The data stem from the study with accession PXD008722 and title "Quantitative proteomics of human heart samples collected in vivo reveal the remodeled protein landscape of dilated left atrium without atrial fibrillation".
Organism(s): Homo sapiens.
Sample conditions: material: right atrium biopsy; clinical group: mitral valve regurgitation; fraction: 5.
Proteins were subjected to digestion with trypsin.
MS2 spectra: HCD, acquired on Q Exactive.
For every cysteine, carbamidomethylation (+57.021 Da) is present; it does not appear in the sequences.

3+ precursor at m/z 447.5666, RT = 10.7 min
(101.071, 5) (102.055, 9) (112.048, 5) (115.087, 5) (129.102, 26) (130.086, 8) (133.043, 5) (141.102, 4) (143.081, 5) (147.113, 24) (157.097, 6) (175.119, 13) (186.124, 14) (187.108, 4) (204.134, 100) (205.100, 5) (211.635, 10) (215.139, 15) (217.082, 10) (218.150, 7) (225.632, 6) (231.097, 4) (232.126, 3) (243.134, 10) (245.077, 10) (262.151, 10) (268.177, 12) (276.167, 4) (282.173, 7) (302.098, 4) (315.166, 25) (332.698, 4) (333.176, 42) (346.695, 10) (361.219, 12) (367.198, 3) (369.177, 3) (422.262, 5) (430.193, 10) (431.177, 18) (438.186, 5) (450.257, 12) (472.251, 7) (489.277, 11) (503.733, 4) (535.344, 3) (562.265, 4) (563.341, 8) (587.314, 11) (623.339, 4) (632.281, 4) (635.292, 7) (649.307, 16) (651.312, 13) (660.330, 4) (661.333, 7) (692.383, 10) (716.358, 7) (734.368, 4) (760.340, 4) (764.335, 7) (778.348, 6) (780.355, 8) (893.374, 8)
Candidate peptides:
#1 HRGVLECQVSR (prob. 99%)
Modifications: only the fixed ones
Molecular formula: C54H93N21O17S
Calculated mass: 1339.6779 Da
Matched intensity: 35%
Cleavages seen: 7 of 10
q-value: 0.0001
Protein: Obscurin (OBSCN, Q5VST9)
Position in protein: 2305-2315
Neutral mass: 1339.678 Da
Order not fixed by the main ion series: H1-V4
Peak assignments:
(101.071, 5)(immonium Q) (102.055, 9)(immonium E) (112.048, 5)(?) (115.087, 5)(?) (129.102, 26)(?) (130.086, 8)(?) (133.043, 5)(immonium C(cam)) (141.102, 4)(?) (143.081, 5)(?) (147.113, 24)(?) (157.097, 6)(?) (175.119, 13)(y1) (186.124, 14)(?) (187.108, 4)(?) (204.134, 100)(?) (205.100, 5)(?) (211.635, 10)(?) (215.139, 15)(?) (217.082, 10)(?) (218.150, 7)(?) (225.632, 6)(b4^2) (231.097, 4)(?) (232.126, 3)(?) (243.134, 10)(?) (245.077, 10)(?) (262.151, 10)(y2) (268.177, 12)(?) (276.167, 4)(?) (282.173, 7)(b5^2) (302.098, 4)(?) (315.166, 25)(internal QVS) (332.698, 4)(?) (333.176, 42)(b3-H2O) (346.695, 10)(b6^2) (361.219, 12)(y3) (367.198, 3)(?) (369.177, 3)(?) (422.262, 5)(a4) (430.193, 10)(?) (431.177, 18)(?) (438.186, 5)(?) (450.257, 12)(b4) (472.251, 7)(y4-NH3) (489.277, 11)(y4) (503.733, 4)(?) (535.344, 3)(a5) (562.265, 4)(?) (563.341, 8)(b5) (587.314, 11)(?) (623.339, 4)(?) (632.281, 4)(y5-NH3) (635.292, 7)(?) (649.307, 16)(y5) (651.312, 13)(?) (660.330, 4)(?) (661.333, 7)(?) (692.383, 10)(b6) (716.358, 7)(?) (734.368, 4)(?) (760.340, 4)(y6-H2O) (764.335, 7)(?) (778.348, 6)(y6) (780.355, 8)(?) (893.374, 8)(?)